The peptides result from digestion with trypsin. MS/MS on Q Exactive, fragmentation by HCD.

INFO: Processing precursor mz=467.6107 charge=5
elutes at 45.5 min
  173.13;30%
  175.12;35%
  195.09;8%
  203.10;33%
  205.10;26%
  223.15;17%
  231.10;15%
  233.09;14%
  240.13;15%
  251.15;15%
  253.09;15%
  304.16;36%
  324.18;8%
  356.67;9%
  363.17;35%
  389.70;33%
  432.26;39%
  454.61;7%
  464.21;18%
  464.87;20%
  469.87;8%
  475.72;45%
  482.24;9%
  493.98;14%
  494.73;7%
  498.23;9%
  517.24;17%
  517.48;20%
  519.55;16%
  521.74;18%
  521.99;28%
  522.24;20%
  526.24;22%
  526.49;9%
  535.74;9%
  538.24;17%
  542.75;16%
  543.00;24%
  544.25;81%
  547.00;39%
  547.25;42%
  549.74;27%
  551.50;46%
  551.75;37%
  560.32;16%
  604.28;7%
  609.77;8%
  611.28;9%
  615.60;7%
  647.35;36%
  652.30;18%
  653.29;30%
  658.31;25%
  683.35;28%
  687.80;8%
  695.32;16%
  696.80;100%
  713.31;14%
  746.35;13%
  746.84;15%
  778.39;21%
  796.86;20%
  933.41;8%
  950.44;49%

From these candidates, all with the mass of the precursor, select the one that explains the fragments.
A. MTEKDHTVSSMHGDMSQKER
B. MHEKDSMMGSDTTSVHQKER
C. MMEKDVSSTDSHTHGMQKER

Candidate A, MTEKDHTVSSMHGDMSQKER.

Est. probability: 99%
Peak annotations: {"y1": 175.12, "y2": 304.16, "y3": 432.26, "y4": 560.32, "y5": 647.35, "y5^2": 324.18, "y6": 778.39, "y6^2": 389.70, "y8": 950.44, "y8^2": 475.72, "y9^2": 544.25, "y9^3": 363.17, "y10^2": 609.77, "y11^2": 653.29, "y12^2": 696.80, "y12^3": 464.87, "y13^2": 746.35, "y14^2": 796.86, "y16^3": 615.60, "y17^3": 658.31, "b2": 233.09, "b14^3": 519.55, "y8-NH3": 933.41, "y9-NH3^2": 535.74, "y12-H2O^2": 687.80, "b10-H2O^2": 549.74, "a2": 205.10, "parent-NH3^5": 464.21, "int(HG)": 195.09, "int(TE-CO)": 203.10, "int(TE)": 231.10, "int(DH)": 253.09, "int(KDHT)": 482.24}